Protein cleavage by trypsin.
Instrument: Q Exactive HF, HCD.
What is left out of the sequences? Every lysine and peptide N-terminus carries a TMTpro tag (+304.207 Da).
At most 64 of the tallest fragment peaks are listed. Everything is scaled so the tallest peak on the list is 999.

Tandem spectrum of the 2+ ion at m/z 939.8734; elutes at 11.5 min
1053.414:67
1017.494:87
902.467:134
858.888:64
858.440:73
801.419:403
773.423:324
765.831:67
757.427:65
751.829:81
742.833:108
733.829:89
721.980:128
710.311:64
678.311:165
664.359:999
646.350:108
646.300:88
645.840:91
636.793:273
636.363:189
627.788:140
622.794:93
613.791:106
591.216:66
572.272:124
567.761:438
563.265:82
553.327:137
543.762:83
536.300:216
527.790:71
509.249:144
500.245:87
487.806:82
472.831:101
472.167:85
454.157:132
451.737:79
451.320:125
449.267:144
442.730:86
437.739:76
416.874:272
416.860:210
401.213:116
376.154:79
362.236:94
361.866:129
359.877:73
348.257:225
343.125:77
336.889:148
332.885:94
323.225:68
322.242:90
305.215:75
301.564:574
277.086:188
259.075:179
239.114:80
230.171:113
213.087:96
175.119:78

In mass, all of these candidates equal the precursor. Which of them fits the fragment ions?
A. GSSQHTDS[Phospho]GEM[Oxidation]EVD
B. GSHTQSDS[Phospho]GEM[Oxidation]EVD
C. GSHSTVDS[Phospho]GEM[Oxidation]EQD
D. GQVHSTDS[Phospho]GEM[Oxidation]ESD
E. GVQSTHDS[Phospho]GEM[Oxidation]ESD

Answer: A, GSSQHTDS[Phospho]GEM[Oxidation]EVD. How many b and y ions match? 8 for A, 5 for B, 2 for C, 1 for D and 1 for E.

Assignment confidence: 0.99
Ions assigned:
tag ion 305.215
b1 362.236
int. M[Oxidation]EV 376.154
b2 449.267
b7-H2O²⁺ 500.245
b7²⁺ 509.249
b3 536.300
b8-H3PO4²⁺ 543.762
b9-H3PO4²⁺ 572.272
a4 636.363
b10-H3PO4²⁺ 636.793
b4-H2O 646.350
b4 664.359
b11-H3PO4²⁺ 710.311
a5 773.423
b5 801.419
b6 902.467
b7 1017.494